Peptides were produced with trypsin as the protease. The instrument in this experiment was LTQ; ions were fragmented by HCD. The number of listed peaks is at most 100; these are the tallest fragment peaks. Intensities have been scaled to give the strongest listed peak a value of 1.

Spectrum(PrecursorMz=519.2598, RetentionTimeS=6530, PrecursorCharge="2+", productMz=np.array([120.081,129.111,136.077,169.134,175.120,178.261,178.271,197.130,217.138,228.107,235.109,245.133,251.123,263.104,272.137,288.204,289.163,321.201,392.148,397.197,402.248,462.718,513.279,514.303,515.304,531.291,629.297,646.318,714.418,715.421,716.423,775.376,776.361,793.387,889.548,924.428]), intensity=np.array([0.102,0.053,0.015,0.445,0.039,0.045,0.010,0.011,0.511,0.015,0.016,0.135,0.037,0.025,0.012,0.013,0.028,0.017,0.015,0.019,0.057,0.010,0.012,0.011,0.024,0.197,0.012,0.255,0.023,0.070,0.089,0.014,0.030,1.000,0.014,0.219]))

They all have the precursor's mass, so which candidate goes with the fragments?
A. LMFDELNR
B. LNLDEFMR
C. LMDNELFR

Option A.

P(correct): 0.99
Labelled peaks: [(175.120, "y1"), (289.163, "y2"), (402.248, "y3"), (531.291, "y4"), (646.318, "y5"), (793.387, "y6"), (397.197, "y6²⁺"), (924.428, "y7"), (462.718, "y7²⁺"), (245.133, "b2"), (272.137, "y2-NH3"), (513.279, "y4-H2O"), (629.297, "y5-NH3"), (775.376, "y6-H2O"), (776.361, "y6-NH3"), (217.138, "a2"), (235.109, "internal FD-CO"), (263.104, "internal FD"), (392.148, "internal FDE"), (120.081, "imm. F")]